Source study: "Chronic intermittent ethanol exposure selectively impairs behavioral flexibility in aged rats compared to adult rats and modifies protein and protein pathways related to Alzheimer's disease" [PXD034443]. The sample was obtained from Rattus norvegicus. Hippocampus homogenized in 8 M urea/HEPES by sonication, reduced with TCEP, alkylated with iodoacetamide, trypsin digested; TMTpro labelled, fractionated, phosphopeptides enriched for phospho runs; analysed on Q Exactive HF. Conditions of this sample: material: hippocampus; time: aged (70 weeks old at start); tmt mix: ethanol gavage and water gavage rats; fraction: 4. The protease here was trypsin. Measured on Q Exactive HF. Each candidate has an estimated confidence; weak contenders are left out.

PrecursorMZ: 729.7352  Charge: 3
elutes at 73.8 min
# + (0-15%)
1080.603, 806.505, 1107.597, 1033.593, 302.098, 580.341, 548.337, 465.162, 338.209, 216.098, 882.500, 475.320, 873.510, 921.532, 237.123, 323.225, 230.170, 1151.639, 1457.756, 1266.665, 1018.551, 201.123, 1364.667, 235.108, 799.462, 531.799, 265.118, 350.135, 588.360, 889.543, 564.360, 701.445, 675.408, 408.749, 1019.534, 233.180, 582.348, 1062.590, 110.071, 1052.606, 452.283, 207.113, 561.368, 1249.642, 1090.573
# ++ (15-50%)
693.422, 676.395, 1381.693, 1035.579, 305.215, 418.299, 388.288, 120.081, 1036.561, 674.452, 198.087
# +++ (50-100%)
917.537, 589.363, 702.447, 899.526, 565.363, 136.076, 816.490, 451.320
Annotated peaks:
mz,ion
136.076,immonium Y
198.087,int. NT-H2O
207.113,int. YA-CO
216.098,int. NT
235.108,int. YA
237.123,int. TY-CO
265.118,int. TY
302.098,int. ADD
305.215,intact tag
350.135,int. YAD
418.299,b1
451.320,y1
465.162,int. YADD
475.320,b2
548.337,y2-NH3
561.368,a3
565.363,y2
589.363,b3
674.452,a4
675.408,y3-H2O
676.395,y3-NH3
693.422,y3
702.447,b4
799.462,b5-NH3
806.505,y4
816.490,b5
889.543,a6
899.526,b6-H2O
917.537,b6
921.532,y5
1018.551,y6-H2O
1019.534,y6-NH3
1036.561,y6
1052.606,a7
1062.590,b7-H2O
1080.603,b7
1090.573,y7-NH3
1107.597,y7
1151.639,b8
1249.642,b9-NH3
1266.665,b9
1364.667,b10-NH3
1381.693,b10
Best hit: [+304.2071]-LGNINTYADDLQNK[+304.2071]
Posterior probability: 0.99
Not ruled out: nothing close
Mods: a TMTpro tag on the N-terminus and a TMTpro tag on K14
Error: +0.4 ppm
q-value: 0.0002
Stretches of unproven order: none